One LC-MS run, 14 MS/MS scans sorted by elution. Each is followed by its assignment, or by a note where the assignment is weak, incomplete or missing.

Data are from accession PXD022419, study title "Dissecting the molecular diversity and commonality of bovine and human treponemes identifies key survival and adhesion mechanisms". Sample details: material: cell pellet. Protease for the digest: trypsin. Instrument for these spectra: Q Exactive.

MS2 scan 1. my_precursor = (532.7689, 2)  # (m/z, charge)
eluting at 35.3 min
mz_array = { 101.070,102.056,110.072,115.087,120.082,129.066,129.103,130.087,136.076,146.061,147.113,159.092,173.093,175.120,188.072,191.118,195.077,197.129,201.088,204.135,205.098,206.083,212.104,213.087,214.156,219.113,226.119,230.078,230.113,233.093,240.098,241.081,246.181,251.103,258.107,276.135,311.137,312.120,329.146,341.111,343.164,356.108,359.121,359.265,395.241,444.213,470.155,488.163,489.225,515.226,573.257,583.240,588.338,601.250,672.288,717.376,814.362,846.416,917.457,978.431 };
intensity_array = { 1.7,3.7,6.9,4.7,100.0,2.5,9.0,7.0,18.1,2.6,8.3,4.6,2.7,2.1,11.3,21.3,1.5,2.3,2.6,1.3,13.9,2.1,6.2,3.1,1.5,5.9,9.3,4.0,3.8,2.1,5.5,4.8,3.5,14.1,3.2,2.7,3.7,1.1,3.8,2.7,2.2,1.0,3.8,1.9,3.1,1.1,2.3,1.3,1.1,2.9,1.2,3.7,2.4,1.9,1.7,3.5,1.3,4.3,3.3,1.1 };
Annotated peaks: 147.113 is y1 | 246.181 is y2 | 359.265 is y3 | 588.338 is y5 | 717.376 is y6 | 846.416 is y7 | 917.457 is y8 | 219.113 is b2 | 129.103 is y1-H2O | 130.087 is y1-NH3 | 191.118 is a2 | 173.093 is internal AE-CO | 201.088 is internal AE | 230.078 is internal NN[+0.9840] | 341.111 is internal ENN[+0.9840]-H2O | 343.164 is internal NN[+0.9840]L | 359.121 is internal ENN[+0.9840] | 488.163 is internal EENN[+0.9840] | 102.056 is Imm-E | 120.082 is Imm-F
Peptide candidates:
#1 FAEENN[+0.9840]LVK	50%
#2 FAEEN[+0.9840]NLVK	40%
Protein match: BMP family ABC transporter substrate-binding protein (FUT82_12460, A0AAE6M7N3)
Residues: 60-68

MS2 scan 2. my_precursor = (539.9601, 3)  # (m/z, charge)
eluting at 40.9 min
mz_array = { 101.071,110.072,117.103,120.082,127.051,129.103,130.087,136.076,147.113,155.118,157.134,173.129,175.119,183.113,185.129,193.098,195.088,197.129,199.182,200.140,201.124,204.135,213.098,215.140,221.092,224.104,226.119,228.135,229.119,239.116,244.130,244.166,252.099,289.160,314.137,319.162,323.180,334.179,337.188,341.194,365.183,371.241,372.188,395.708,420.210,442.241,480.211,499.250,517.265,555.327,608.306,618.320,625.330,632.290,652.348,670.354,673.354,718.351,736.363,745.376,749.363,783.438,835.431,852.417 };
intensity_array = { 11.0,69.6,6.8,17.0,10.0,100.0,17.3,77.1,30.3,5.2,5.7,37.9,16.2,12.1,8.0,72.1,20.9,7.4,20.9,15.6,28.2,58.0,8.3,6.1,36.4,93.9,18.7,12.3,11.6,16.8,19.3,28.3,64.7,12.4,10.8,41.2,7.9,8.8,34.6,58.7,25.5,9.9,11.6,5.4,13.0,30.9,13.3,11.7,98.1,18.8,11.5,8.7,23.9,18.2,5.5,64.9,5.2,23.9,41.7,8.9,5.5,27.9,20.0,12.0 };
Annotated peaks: 147.113 is y1 | 204.135 is y2 | 341.194 is y3 | 442.241 is y4 | 555.327 is y5 | 670.354 is y6 | 783.438 is y7 | 252.099 is b3 | 365.183 is b4 | 480.211 is b5 | 608.306 is b6 | 736.363 is b7 | 835.431 is b8 | 129.103 is y1-H2O | 130.087 is y1-NH3 | 652.348 is y6-H2O | 718.351 is b7-H2O | 127.051 is a2 | 224.104 is a3 | 337.188 is a4 | 195.088 is internal HG | 197.129 is internal LT-H2O | 200.140 is internal QV-CO | 201.124 is internal ID-CO | 215.140 is internal LT | 228.135 is internal QV | 229.119 is internal ID | 239.116 is internal TH | 244.130 is internal DK | 372.188 is internal DKQ | 101.071 is Imm-Q | 110.072 is Imm-H
Peptide candidates:
#1 N[-17.0265]GPIDKQVLDLTHGK	70%
#2 something else	30%

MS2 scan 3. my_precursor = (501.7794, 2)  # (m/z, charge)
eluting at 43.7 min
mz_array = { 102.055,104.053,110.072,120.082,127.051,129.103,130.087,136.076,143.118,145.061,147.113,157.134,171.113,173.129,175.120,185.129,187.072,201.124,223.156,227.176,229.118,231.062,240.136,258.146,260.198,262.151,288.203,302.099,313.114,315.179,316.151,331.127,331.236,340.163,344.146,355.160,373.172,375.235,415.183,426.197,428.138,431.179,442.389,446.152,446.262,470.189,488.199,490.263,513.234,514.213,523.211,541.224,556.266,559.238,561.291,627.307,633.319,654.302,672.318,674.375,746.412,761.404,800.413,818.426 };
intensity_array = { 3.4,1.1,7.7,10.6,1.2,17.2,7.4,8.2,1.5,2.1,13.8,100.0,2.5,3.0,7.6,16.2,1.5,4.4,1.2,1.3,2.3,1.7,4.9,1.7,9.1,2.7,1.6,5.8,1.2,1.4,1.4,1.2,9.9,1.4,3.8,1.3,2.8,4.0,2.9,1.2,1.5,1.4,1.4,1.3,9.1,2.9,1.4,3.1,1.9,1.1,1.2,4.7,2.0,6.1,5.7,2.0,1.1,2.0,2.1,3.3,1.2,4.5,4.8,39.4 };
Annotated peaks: 147.113 is y1 | 260.198 is y2 | 331.236 is y3 | 446.262 is y4 | 561.291 is y5 | 674.375 is y6 | 761.404 is y7 | 818.426 is y8 | 185.129 is b2 | 672.318 is b7 | 129.103 is y1-H2O | 130.087 is y1-NH3 | 800.413 is y8-H2O | 654.302 is b7-H2O | 157.134 is a2 | 127.051 is internal GS-H2O | 143.118 is internal IG-CO | 145.061 is internal GS | 171.113 is internal IG | 173.129 is internal SL-CO | 187.072 is internal N[+0.9840]A | 201.124 is internal SL | 229.118 is internal LD | 231.062 is internal DN[+0.9840] | 240.136 is internal IGS-H2O | 258.146 is internal IGS | 302.099 is internal DN[+0.9840]A | 316.151 is internal SLD | 344.146 is internal LDN[+0.9840] | 373.172 is internal GSLD | 415.183 is internal LDN[+0.9840]A | 431.179 is internal SLDN[+0.9840]
Peptide candidates:
#1 AIGSLDN[+0.9840]ALK	99%
PTMs: deamidation on N7
Molecular formula: C43H75N11O16
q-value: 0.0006
Protein match: Flagellin (flaB, A0A0B7GXE1)
Residues: 198-207

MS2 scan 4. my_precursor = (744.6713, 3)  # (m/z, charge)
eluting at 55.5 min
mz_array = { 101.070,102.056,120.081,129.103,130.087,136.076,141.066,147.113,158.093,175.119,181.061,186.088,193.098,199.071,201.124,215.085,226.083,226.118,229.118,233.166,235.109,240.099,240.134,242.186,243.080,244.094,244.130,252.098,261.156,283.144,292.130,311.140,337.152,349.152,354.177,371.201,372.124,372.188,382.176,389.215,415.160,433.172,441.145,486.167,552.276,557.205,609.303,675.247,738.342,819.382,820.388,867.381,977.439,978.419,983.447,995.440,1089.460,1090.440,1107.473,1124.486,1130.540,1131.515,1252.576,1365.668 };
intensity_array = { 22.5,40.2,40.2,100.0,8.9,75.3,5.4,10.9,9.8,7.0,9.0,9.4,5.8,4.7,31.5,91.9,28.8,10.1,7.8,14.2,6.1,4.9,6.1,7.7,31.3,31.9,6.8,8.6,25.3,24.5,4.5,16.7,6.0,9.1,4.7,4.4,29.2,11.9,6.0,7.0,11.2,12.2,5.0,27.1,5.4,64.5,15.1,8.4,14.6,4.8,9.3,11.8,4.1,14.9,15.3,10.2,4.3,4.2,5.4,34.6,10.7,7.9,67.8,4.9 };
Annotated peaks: 147.113 is y1 | 261.156 is y2 | 389.215 is y3 | 552.276 is y4 | 609.303 is y5 | 738.342 is y6 | 867.381 is y7 | 995.440 is y8 | 1124.486 is y9 | 1252.576 is y10 | 1365.668 is y11 | 243.080 is b2 | 372.124 is b3 | 486.167 is b4 | 557.205 is b5 | 129.103 is y1-H2O | 130.087 is y1-NH3 | 244.130 is y2-NH3 | 371.201 is y3-H2O | 372.188 is y3-NH3 | 977.439 is y8-H2O | 978.419 is y8-NH3 | 215.085 is a2 | 158.093 is internal NA-CO | 186.088 is internal NA | 201.124 is internal VE-CO | 226.083 is internal EN-H2O | 229.118 is internal VE | 235.109 is internal AY | 242.186 is internal IK | 244.094 is internal EN | 283.144 is internal YF-CO | 292.130 is internal YQ | 311.140 is internal YF | 349.152 is internal NAY | 382.176 is internal AYF | 101.070 is Imm-Q | 102.056 is Imm-E | 120.081 is Imm-F | 136.076 is Imm-Y
Peptide candidates:
#1 C[+39.9949]VENAYFIKEQEEGYQNK	75%
#2 something else	25%

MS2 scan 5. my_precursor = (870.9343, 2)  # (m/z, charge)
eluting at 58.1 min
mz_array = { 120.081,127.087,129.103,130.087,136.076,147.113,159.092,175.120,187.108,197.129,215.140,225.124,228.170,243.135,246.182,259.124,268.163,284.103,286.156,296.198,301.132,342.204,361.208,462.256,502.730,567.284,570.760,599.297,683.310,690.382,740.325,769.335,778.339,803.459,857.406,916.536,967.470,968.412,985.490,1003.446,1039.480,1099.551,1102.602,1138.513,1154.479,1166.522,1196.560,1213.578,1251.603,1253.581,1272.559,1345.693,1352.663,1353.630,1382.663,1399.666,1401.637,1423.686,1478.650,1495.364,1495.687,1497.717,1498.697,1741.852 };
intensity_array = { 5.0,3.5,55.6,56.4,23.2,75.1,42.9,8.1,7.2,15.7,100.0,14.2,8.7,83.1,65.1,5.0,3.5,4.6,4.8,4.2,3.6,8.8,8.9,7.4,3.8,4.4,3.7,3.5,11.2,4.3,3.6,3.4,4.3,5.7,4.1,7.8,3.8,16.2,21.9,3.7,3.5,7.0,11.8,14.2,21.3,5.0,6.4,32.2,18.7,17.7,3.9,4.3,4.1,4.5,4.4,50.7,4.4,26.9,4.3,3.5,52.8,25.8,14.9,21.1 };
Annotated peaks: nothing assigned
Peptide candidates: unidentified

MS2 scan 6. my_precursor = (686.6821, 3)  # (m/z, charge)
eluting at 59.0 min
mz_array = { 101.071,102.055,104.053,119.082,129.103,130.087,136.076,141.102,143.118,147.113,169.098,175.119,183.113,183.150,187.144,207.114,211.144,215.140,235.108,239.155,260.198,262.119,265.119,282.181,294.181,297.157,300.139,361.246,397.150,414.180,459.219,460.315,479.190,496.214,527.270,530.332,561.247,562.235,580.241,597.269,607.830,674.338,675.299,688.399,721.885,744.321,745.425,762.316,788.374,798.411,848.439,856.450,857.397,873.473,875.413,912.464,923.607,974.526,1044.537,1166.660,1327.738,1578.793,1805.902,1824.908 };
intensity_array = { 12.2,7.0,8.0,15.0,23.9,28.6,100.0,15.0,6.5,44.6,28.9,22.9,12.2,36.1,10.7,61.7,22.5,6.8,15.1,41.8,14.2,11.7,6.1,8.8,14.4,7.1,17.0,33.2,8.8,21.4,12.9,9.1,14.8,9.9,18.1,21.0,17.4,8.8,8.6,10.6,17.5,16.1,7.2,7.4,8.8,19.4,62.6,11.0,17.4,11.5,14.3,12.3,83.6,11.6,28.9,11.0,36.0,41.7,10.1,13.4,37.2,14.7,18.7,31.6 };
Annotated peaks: 175.119 is y1 | 530.332 is y4 | 1044.537 is y9 | 607.830 is y11++ | 1327.738 is y12 | 721.885 is y13++ | 798.411 is y14++ | 912.464 is y16++ | 235.108 is b2 | 1578.793 is y14-NH3 | 1805.902 is y16-H2O | 207.114 is a2 | 102.055 is Imm-E | 136.076 is Imm-Y
Peptide candidates:
#1 AYEVH[+15.9949]DLGIGRDADELLR	40%
#2 something else	60%

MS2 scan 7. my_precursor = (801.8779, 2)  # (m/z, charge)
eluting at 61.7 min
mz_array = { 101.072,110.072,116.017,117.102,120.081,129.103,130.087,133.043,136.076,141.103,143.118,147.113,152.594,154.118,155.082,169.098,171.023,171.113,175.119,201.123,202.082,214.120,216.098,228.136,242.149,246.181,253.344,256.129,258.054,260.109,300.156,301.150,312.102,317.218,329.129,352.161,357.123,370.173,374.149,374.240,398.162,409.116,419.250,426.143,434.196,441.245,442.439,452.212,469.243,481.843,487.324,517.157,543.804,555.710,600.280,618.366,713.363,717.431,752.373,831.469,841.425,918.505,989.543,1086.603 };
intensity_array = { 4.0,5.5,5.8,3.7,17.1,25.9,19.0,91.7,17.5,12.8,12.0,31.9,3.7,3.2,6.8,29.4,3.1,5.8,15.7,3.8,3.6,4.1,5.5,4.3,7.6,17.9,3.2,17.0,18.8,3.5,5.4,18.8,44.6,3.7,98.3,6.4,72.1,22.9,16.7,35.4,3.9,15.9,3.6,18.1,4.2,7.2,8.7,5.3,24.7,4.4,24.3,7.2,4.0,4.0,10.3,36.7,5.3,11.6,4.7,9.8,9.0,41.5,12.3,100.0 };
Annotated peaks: 147.113 is y1 | 246.181 is y2 | 317.218 is y3 | 374.240 is y4 | 487.324 is y5 | 618.366 is y6 | 717.431 is y7 | 831.469 is y8 | 918.505 is y9 | 989.543 is y10 | 1086.603 is y11 | 543.804 is y11++ | 258.054 is b2 | 357.123 is b3 | 517.157 is b4 | 129.103 is y1-H2O | 130.087 is y1-NH3 | 133.043 is a1 | 329.129 is a3 | 141.103 is internal PA-CO | 143.118 is internal LG-CO | 169.098 is internal PA | 171.113 is internal LG | 202.082 is internal SN | 214.120 is internal NV | 228.136 is internal GAV | 242.149 is internal LGA | 256.129 is internal PAS | 301.150 is internal SNV | 370.173 is internal PASN | 469.243 is internal PASNV | 600.280 is internal PASNVM
Peptide candidates:
#1 C[+57.0215]N[-17.0265]VC[+57.0215]PASNVMLGAVK	75%
#2 something else	25%

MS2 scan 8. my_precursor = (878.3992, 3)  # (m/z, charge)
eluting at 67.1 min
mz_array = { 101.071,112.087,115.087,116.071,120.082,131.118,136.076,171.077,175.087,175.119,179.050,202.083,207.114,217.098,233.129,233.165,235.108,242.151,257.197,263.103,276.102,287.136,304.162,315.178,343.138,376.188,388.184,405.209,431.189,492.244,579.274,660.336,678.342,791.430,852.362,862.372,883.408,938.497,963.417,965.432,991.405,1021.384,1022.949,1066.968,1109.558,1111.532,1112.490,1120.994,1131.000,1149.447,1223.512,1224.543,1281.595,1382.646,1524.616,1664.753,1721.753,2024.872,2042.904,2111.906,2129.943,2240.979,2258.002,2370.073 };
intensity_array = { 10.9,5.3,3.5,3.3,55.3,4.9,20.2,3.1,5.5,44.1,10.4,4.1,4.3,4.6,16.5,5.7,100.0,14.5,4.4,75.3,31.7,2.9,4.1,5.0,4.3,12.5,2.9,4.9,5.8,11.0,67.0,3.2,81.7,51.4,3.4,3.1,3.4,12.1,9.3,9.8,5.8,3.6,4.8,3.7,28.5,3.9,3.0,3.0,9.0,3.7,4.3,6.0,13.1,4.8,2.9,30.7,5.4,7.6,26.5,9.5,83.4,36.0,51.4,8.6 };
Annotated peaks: nothing assigned
Peptide candidates: none found

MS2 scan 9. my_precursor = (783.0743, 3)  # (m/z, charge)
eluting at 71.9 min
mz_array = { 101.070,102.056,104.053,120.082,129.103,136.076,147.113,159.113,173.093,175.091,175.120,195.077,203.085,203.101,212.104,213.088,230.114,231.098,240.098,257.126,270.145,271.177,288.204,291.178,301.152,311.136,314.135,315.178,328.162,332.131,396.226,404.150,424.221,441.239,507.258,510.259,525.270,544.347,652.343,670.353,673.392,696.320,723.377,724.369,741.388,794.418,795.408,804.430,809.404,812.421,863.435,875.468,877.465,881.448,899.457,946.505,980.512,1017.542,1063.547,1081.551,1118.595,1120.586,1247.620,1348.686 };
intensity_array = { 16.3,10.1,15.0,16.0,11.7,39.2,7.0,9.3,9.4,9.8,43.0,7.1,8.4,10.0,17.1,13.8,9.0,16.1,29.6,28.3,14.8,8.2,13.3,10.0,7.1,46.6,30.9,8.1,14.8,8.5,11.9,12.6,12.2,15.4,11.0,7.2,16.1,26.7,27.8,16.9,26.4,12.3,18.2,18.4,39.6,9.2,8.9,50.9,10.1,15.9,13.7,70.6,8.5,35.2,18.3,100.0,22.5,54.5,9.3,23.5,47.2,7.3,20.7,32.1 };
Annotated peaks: 175.120 is y1 | 288.204 is y2 | 946.505 is y8 | 1017.542 is y9 | 1118.595 is y10 | 1348.686 is y12 | 257.126 is b2 | 328.162 is b3 | 441.239 is b4 | 670.353 is b6 | 741.388 is b7 | 812.421 is b8 | 899.457 is b9 | 271.177 is y2-NH3 | 240.098 is b2-NH3 | 311.136 is b3-NH3 | 424.221 is b4-NH3 | 525.270 is b5-NH3 | 652.343 is b6-H2O | 723.377 is b7-H2O | 724.369 is b7-NH3 | 794.418 is b8-H2O | 795.408 is b8-NH3 | 881.448 is b9-H2O | 980.512 is b10-H2O | 1081.551 is b11-H2O | 101.070 is a1 | 173.093 is internal TA | 203.101 is internal TE-CO | 212.104 is internal TQ-H2O | 213.088 is internal TE-H2O | 230.114 is internal TQ | 231.098 is internal TE | 301.152 is internal TQA | 102.056 is Imm-E
Peptide candidates:
#1 QQALTQAASVTETASTVEEIIR as its M+1 isotope	90%
PTMs: none
Molecular formula: C98H168N28O38
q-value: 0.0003
Protein match: Methyl-accepting chemotaxis protein (TPE_1408, S5ZZV9)
Residues: 403-424

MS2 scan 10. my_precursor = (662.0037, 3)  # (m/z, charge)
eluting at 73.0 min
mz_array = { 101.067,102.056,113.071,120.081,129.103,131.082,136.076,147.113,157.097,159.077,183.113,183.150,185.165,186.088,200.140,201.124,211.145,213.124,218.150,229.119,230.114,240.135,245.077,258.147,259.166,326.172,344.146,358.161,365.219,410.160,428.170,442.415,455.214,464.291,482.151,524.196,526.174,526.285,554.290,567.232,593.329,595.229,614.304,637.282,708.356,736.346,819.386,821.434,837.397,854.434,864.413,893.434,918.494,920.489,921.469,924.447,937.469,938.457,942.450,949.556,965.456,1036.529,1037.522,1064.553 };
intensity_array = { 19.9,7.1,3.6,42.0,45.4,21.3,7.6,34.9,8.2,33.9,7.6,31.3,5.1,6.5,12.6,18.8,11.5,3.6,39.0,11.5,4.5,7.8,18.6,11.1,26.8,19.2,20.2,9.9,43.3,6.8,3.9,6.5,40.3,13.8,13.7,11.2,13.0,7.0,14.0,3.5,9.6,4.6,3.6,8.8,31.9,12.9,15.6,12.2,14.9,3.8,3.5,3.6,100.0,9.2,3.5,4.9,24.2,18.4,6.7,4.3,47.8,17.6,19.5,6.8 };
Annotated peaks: 147.113 is y1 | 218.150 is y2 | 365.219 is y3 | 183.113 is y3++ | 464.291 is y4 | 593.329 is y5 | 708.356 is y6 | 821.434 is y7 | 918.494 is y8 | 159.077 is b2 | 258.147 is b3 | 526.174 is b5 | 129.103 is y1-H2O | 200.140 is y2-H2O | 201.124 is y2-NH3 | 101.067 is y2-NH3++ | 240.135 is b3-H2O | 131.082 is a2 | 157.097 is internal GV | 183.150 is internal PI-CO | 211.145 is internal PI | 229.119 is internal VE | 230.114 is internal TQ | 245.077 is internal DE | 326.172 is internal PID | 344.146 is internal DEV | 358.161 is internal IDE | 455.214 is internal PIDE | 102.056 is Imm-E | 120.081 is Imm-F
Peptide candidates:
#1 TGVEDIVTQVPIDEVFAK plus an aluminium ion in place of three protons (+23.958 Da), site not determined	90%
Protein match: 4-phosphoerythronate dehydrogenase (pdxB, A0A0B7GX89)
Residues: 181-198

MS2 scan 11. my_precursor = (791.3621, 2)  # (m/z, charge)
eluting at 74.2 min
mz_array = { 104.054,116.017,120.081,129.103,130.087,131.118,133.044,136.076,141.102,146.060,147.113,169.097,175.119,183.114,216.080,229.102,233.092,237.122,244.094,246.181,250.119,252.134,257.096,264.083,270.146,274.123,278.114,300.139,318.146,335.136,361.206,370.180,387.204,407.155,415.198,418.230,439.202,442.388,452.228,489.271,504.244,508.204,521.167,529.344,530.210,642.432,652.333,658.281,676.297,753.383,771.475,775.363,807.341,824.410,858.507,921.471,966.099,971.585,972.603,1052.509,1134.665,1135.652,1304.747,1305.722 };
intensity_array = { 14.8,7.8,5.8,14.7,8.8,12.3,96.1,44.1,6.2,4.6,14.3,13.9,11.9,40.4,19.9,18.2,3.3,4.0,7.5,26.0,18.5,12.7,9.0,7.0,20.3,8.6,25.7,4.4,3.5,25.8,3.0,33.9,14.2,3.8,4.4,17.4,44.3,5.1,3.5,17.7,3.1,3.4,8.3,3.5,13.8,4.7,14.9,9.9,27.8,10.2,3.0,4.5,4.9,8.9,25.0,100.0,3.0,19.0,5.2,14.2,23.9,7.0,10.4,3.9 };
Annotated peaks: 147.113 is y1 | 246.181 is y2 | 361.206 is y3 | 418.230 is y4 | 489.271 is y5 | 652.333 is y6 | 753.383 is y7 | 824.410 is y8 | 921.471 is y9 | 1052.509 is y10 | 257.096 is b2 | 370.180 is b3 | 530.210 is b4 | 129.103 is y1-H2O | 130.087 is y1-NH3 | 452.228 is y9-H2O++ | 116.017 is a1 | 229.102 is a2 | 244.094 is internal AGD | 252.134 is internal PAT-H2O | 270.146 is internal PAT | 300.139 is internal MPA | 387.204 is internal ILC[+57.0215] | 407.155 is internal YAGD | 504.244 is internal PATYA | 104.054 is Imm-M | 133.044 is Imm-C(cam) | 136.076 is Imm-Y
Peptide candidates:
#1 C[+39.9949]ILC[+57.0215]MPATYAGDVK	75%
#2 something else	25%

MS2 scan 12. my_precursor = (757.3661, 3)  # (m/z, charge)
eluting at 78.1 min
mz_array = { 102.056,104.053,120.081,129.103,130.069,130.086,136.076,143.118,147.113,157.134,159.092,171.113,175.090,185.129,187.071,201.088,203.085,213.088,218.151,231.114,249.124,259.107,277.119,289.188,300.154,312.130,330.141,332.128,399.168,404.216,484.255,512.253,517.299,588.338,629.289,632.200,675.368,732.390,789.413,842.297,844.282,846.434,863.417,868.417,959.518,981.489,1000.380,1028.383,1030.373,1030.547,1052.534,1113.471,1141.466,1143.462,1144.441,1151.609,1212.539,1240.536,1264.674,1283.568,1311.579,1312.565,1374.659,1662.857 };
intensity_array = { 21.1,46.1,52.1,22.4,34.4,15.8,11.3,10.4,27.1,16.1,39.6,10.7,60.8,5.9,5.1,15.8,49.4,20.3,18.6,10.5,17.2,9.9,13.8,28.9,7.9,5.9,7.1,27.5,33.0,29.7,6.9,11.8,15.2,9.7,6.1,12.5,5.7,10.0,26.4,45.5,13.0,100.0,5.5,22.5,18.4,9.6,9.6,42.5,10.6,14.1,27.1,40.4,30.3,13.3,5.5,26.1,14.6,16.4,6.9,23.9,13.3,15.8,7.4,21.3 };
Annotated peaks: 147.113 is y1 | 218.151 is y2 | 289.188 is y3 | 404.216 is y4 | 517.299 is y5 | 588.338 is y6 | 675.368 is y7 | 732.390 is y8 | 789.413 is y9 | 846.434 is y10 | 959.518 is y11 | 1030.547 is y12 | 1662.857 is y17 | 203.085 is b2 | 332.128 is b3 | 842.297 is b7 | 1028.383 is b8 | 1141.466 is b9 | 1240.536 is b10 | 1311.579 is b11 | 129.103 is y1-H2O | 130.086 is y1-NH3 | 175.090 is a2 | 1000.380 is a8 | 1113.471 is a9 | 1212.539 is a10 | 143.118 is internal VA-CO | 157.134 is internal AI-CO | 171.113 is internal VA | 185.129 is internal AI | 187.071 is internal DA | 201.088 is internal AE | 249.124 is internal EF-CO | 259.107 is internal EF-H2O | 277.119 is internal EF | 300.154 is internal ALD | 102.056 is Imm-E | 104.053 is Imm-M | 120.081 is Imm-F | 159.092 is Imm-W
Peptide candidates:
#1 MAEFEPDWIVAIGGGSALDAAK, carrying a sodium ion in place of a proton (+21.982 Da) at an undetermined site	90%

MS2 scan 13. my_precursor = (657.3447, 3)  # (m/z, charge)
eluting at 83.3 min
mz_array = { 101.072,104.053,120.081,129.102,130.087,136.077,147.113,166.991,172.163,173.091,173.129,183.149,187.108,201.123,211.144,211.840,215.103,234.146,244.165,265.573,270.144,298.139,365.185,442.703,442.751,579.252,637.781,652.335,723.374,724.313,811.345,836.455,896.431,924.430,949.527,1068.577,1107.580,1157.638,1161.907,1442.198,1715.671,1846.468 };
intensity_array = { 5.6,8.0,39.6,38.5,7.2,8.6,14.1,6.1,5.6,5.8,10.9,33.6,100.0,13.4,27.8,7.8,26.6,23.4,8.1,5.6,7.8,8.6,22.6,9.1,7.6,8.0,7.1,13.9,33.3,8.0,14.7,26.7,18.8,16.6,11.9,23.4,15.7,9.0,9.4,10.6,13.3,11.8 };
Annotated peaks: 147.113 is y1 | 234.146 is y2 | 365.185 is y3 | 652.335 is y6 | 723.374 is y7 | 836.455 is y8 | 215.103 is b2 | 724.313 is b7 | 811.345 is b8 | 924.430 is b9 | 129.102 is y1-H2O | 130.087 is y1-NH3 | 298.139 is b3-H2O | 187.108 is a2 | 896.431 is a9 | 173.091 is internal TA | 173.129 is internal VT-CO | 183.149 is internal IP-CO | 201.123 is internal VT | 211.144 is internal IP | 104.053 is Imm-M
Peptide candidates:
#1 DVTATVDSIPLIASSIMSK and a sodium ion in place of a proton (+21.982 Da), position not fixed by the fragments	90%
Protein match: thymidine phosphorylase (FUT82_12420, A0AAE6IV10)
Residues: 169-187

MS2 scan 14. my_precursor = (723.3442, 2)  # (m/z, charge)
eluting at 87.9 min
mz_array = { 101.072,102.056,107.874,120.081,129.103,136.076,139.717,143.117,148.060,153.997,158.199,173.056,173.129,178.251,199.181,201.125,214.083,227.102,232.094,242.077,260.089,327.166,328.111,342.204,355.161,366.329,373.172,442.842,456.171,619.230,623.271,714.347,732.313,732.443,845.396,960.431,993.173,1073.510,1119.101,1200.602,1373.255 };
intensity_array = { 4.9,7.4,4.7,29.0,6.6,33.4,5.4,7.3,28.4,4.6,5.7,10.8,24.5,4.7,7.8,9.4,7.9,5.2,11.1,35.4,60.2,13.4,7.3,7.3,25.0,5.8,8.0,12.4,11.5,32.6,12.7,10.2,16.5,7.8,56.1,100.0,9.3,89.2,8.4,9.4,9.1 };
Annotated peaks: 328.111 is y3 | 456.171 is y4 | 619.230 is y5 | 732.313 is y6 | 845.396 is y7 | 960.431 is y8 | 1073.510 is y9 | 173.056 is b2 | 260.089 is b3 | 373.172 is b4 | 242.077 is b3-H2O | 355.161 is b4-H2O | 232.094 is a3 | 714.347 is precursor-H2O++ | 173.129 is internal SI-CO | 201.125 is internal SI | 342.204 is internal IID | 101.072 is Imm-Q | 136.076 is Imm-Y
Peptide candidates:
#1 DGSIIDIIYQSAE + a sodium ion in place of a proton (+21.982 Da) (site open)	90%
Protein match: Citrate lyase alpha chain (citF, A0AAE6IU37)
Residues: 504-516